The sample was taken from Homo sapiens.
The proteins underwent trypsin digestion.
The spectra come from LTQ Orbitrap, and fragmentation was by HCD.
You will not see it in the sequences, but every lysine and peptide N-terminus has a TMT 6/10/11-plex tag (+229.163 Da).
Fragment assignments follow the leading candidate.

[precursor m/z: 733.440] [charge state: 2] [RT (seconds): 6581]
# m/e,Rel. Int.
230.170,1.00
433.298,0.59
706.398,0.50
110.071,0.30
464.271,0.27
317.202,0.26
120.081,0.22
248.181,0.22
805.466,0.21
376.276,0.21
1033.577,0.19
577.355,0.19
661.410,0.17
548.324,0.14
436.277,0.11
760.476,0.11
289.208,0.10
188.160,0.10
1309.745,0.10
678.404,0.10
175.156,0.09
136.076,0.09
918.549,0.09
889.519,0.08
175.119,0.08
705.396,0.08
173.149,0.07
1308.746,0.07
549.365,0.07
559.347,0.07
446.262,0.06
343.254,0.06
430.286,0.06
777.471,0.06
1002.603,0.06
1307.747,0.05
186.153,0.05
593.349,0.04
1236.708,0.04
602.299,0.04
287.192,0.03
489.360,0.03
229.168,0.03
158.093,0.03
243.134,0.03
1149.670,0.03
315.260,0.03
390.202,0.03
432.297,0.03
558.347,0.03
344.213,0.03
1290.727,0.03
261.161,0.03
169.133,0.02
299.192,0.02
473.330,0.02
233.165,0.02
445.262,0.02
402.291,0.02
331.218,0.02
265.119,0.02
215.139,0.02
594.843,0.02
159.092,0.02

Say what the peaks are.
imm(F) at 120.081, int. LE-CO at 215.139, tag ion at 230.170, int. FL-CO at 233.165, int. LE at 243.134, int. FL at 261.161, a1 at 289.208, b1 at 317.202, y1 at 376.276, int. FLE at 390.202, y2 at 433.298, a2 at 436.277, y6++ at 445.262, b2-H2O at 446.262, b2 at 464.271, y3 at 548.324, a3 at 549.365, b3-H2O at 559.347, b3 at 577.355, y4 at 661.410, a4 at 678.404, b4 at 706.398, y5 at 760.476, a5 at 777.471, b5 at 805.466, y6 at 889.519, b6 at 918.549, y7 at 1002.603, b7 at 1033.577, y8 at 1149.670

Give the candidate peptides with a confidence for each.
  SFLEVLDGK 99%

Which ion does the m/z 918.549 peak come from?
The peak at m/z 918.549 is assigned to b6, which represents the first 6 residues (SFLEVL), charge 1+.

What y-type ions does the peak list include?
y1, y2, y3, y4, y5, y6, y7 and y8.